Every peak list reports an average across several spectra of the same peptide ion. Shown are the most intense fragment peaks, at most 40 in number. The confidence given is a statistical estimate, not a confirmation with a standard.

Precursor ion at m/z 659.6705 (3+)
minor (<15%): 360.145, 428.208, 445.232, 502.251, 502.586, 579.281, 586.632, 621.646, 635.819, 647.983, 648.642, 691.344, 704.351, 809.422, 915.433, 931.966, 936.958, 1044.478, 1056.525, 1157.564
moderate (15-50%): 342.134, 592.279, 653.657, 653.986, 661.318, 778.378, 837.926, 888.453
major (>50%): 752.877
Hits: {"NSTGIPHILEHSVLC[+57.0215]GSR": "99%"}
Calculated monoisotopic mass: 1975.9898 Da; Intensity explained: 76%; Stretches of unproven order: L14-R18
Assigned peaks: y13²⁺ = 752.88 | y16²⁺ = 888.45 | y7 = 778.38 | y15²⁺ = 837.93 | parent-NH3³⁺ = 653.99 | y5 = 592.28 | b4-H2O = 342.13 | parent-H2O³⁺ = 653.66 | y12²⁺ = 704.35 | y8 = 915.43 | y17³⁺ = 621.65 | y6 = 691.34 | b4 = 360.15 | y17²⁺ = 931.97 | y11²⁺ = 635.82 | y10 = 1157.56 | y9 = 1044.48 | y14²⁺ = 809.42 | y10²⁺ = 579.28

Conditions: Sample from Zea mays. Fragmentation method: CID.